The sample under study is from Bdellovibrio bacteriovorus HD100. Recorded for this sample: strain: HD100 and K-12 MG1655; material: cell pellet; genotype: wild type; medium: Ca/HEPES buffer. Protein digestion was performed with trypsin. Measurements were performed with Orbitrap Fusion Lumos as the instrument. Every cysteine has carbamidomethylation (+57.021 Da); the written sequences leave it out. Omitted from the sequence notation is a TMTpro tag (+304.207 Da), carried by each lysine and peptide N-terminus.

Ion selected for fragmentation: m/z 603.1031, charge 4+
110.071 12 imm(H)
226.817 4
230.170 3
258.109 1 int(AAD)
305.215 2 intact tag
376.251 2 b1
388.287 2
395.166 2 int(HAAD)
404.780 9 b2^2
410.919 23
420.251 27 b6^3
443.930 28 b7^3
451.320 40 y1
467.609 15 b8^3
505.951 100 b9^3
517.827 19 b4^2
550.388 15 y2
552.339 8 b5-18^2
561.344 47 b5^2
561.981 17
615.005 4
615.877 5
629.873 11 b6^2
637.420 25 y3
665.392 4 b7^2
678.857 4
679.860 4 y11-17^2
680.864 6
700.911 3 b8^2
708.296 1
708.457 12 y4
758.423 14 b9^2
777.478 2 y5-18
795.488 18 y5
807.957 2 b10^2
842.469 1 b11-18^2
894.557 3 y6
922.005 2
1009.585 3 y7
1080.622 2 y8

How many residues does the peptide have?
15 residues long.

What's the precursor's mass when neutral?
2408.383 Da, found by subtracting 1.00728 from the m/z and multiplying the difference by 4.

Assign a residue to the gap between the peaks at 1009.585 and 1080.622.
It works out to 71.037, which fits alanine (A) (residue mass 71.037).

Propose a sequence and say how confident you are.
AKPESHAADVSASVK (99%)

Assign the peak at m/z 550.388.
Assignment for m/z 550.388: y2, i.e. the last 2 residues (VK), charge 1+.

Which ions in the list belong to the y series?
y1, y2, y3, y4, y5, y6, y7 and y8.

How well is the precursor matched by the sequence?
The theoretical value, m/z 603.1034, yields a relative error of -0.5 ppm.

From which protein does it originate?
GTP cyclohydrolase 1 (folE, Q6MK87), residues 21 to 35.